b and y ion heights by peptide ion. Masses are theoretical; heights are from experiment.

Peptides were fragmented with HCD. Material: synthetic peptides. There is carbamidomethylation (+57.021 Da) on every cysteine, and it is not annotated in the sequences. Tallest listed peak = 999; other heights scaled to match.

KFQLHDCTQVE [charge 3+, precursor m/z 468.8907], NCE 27
(148.060 999) y1
(247.129 172) y2
(276.171 14) b2
(385.203 16) b6++
(404.229 18) b3
(465.219 78) b7++
(515.742 257) b8++
(579.772 905) b9++
(654.372 42) b5
(769.399 34) b6
(929.430 11) b7
(1030.477 45) b8
(1158.536 17) b9

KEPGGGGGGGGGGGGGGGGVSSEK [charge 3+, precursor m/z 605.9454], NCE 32
(147.113 166) y1
(258.145 261) b2
(276.155 98) y2
(320.656 51) b8++
(332.169 93) y7++
(349.167 119) b9++
(360.680 132) y8++
(363.187 357) y3
(377.678 241) b10++
(389.190 167) y9++
(406.188 367) b11++
(417.701 184) y10++
(434.699 503) b12++
(446.212 172) y11++
(450.219 940) y4
(463.210 448) b13++
(474.723 119) y12++
(491.720 404) b14++
(503.233 78) y13++
(520.231 246) b15++
(526.262 80) b6
(531.744 35) y14++
(548.742 103) b16++
(549.288 220) y5
(560.255 44) y15++
(577.253 59) b17++
(583.283 55) b7
(605.763 56) b18++
(606.309 558) y6
(634.274 48) b19++
(640.305 99) b8
(663.331 692) y7
(697.326 190) b9
(702.809 44) y20++
(720.352 999) y8
(731.319 37) y21++
(754.348 196) b10
(770.840 407) b22++
(777.374 994) y9
(779.846 525) y22++
(811.369 287) b11
(834.395 896) y10
(868.391 393) b12
(891.417 644) y11
(925.412 280) b13
(948.438 324) y12
(982.434 227) b14
(1005.460 134) y13
(1039.455 70) b15
(1062.481 84) y14
(1096.477 46) b16
(1119.503 37) y15
(1267.541 37) b19

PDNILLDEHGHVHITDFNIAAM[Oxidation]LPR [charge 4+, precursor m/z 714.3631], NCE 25
(175.119 17) y1
(213.087 40) b2
(272.172 87) y2
(302.168 86) y5++
(327.130 58) b3
(337.686 80) y6++
(385.256 38) y3
(440.214 32) b4
(532.291 124) y4
(564.622 22) b15+++
(602.964 128) b16+++
(603.328 479) y5
(651.987 139) b17+++
(674.365 730) y6
(690.001 880) b18+++
(727.696 237) b19+++
(739.363 82) b13++
(751.375 126) b20+++
(775.054 34) b21+++
(781.409 32) b7
(787.449 110) y7
(805.746 100) y21+++
(846.429 23) b15++
(881.455 100) y23+++
(901.492 33) y8
(903.942 114) b16++
(977.476 139) b17++
(1034.498 999) b18++
(1091.040 159) b19++

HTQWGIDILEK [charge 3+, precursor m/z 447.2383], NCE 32
(147.113 466) y1
(239.114 310) b2
(276.155 425) y2
(277.130 33) b4++
(305.640 64) b5++
(367.172 200) b3
(389.239 430) y3
(502.324 292) y4
(553.252 74) b4
(610.273 760) b5
(617.350 999) y5
(723.357 38) b6
(730.435 256) y6
(787.456 257) y7
(838.384 73) b7

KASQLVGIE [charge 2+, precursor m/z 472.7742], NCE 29
(148.060 999) y1
(200.139 22) b2
(261.145 132) y2
(264.661 12) b5++
(287.171 16) b3
(314.195 45) b6++
(318.166 56) y3
(342.706 72) b7++
(415.230 34) b4
(417.234 39) y4
(528.314 175) b5
(530.318 12) y5
(627.382 290) b6
(684.404 749) b7
(797.488 325) b8

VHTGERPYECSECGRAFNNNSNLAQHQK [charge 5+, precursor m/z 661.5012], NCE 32
(147.113 98) y1
(206.619 27) y3++
(237.135 999) b2
(275.171 132) y2
(306.167 71) y5++
(338.182 105) b3
(340.677 16) b6++
(362.709 79) y6++
(412.230 303) y3
(419.730 56) y7++
(463.246 73) y8++
(535.257 44) b9++
(540.289 192) y4
(611.326 697) y5
(615.272 54) b10++
(620.296 17) y16+++
(630.605 17) b16+++
(658.788 37) b11++
(679.628 49) b17+++
(717.643 188) b18+++
(723.309 187) b12++
(724.410 289) y6
(755.657 215) b19+++
(788.678 49) y20+++
(793.671 49) b20+++
(822.682 92) b21+++
(838.453 247) y7
(909.886 34) b15++
(925.485 139) y8
(1075.960 53) b18++
(1132.982 42) b19++

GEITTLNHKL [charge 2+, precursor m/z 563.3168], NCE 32
(132.102 14) y1
(187.071 562) b2
(260.197 147) y2
(300.155 177) b3
(312.695 7) y5++
(363.219 56) y6++
(397.256 266) y3
(401.203 134) b4
(413.743 242) y7++
(470.285 254) y8++
(497.769 14) b9++
(502.251 20) b5
(511.299 218) y4
(534.806 26) y9++
(615.335 10) b6
(624.383 231) y5
(725.430 534) y6
(729.378 8) b7
(826.478 999) y7
(866.437 12) b8
(939.562 241) y8

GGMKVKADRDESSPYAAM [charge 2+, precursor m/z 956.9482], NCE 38
(150.058 420) y1
(221.095 207) y2
(374.186 198) b4
(473.254 999) b5
(681.328 369) b13++
(729.854 570) b14++
(811.386 316) b15++
(846.904 434) b16++
(1126.483 238) y10
(1312.547 241) y12
(1440.642 444) y13

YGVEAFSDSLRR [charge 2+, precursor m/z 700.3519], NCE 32
(175.119 940) y1
(221.092 663) b2
(320.160 374) b3
(331.220 27) y2
(367.201 32) y6++
(440.735 88) y7++
(444.304 33) y3
(449.203 252) b4
(476.254 939) y8++
(520.240 182) b5
(531.336 999) y4
(540.775 308) y9++
(590.309 339) y10++
(618.820 461) y11++
(646.363 70) y5
(667.309 104) b6
(733.395 203) y6
(754.341 23) b7
(869.368 203) b8
(880.464 166) y7
(951.501 146) y8
(1069.484 13) b10
(1080.543 154) y9
(1179.612 14) y10
(1225.585 299) b11

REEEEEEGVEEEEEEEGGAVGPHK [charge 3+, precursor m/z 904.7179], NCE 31
(147.113 108) y1
(284.172 186) y2
(333.190 10) y7++
(361.701 57) y8++
(381.224 325) y3
(401.664 22) b6++
(415.194 142) b3
(426.222 50) y9++
(438.246 999) y4
(466.186 90) b7++
(490.743 48) y10++
(494.696 202) b8++
(537.314 342) y5
(544.231 362) b9++
(544.236 362) b4
(555.265 29) y11++
(608.352 134) y6
(608.752 128) b10++
(619.786 31) y12++
(665.373 258) y7
(673.273 421) b11++
(673.279 421) b5
(684.307 34) y13++
(722.394 902) y8
(737.794 52) b12++
(748.829 14) y14++
(802.316 487) b13++
(802.321 487) b6
(813.350 35) y15++
(851.437 575) y9
(891.395 18) y17++
(931.358 519) b15++
(931.364 519) b7
(980.480 485) y10
(988.385 892) b8
(1087.454 785) b9
(1109.522 334) y11
(1216.496 462) b10
(1238.565 246) y12
(1345.539 249) b11
(1367.607 144) y13
(1474.582 138) b12
(1496.650 105) y14
(1603.624 89) b13
(1625.693 72) y15
(1732.667 33) b14